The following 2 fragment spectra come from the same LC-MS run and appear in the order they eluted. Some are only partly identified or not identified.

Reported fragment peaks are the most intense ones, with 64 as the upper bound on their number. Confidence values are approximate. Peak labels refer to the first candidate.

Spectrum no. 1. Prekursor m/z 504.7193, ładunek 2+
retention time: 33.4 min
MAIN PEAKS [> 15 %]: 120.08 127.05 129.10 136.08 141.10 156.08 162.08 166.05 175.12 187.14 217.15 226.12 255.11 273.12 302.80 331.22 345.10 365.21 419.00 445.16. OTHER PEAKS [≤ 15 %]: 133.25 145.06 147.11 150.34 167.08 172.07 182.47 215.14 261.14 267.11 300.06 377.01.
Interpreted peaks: nothing assigned
Proposed peptide: none found

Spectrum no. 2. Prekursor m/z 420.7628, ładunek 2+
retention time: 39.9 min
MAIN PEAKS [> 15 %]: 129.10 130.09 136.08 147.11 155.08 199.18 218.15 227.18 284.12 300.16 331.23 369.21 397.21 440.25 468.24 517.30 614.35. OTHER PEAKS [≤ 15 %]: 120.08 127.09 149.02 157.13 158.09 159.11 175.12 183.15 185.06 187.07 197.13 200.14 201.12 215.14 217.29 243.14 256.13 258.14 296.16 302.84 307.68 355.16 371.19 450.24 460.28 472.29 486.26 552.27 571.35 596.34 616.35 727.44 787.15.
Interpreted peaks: y1 (147.11), y2 (218.15), y4 (460.28), y5 (517.30), y6 (614.35), y6++ (307.68), y7 (727.44), b2 (227.18), y1-H2O (129.10), y1-NH3 (130.09), y2-H2O (200.14), y2-NH3 (201.12), y6-H2O (596.34), a2 (199.18), int GIE (300.16), int GIEA (371.19), int PGIE (397.21), int PGIEA (468.24)
Proposed peptide: LLPGIEAK
Match confidence: 95%
Alternatives: -
Formula: C39H69N9O11
Monoisotopic mass: 839.5117 Da
Precursor error: -0.7 ppm
Matched intensity: 56%
Bond coverage: 6 of 7
Stretches of unproven order: I5-E6

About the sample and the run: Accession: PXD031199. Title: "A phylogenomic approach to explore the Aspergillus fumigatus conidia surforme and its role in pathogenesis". Digestion was done with trypsin. Note that the instrument was Q Exactive HF.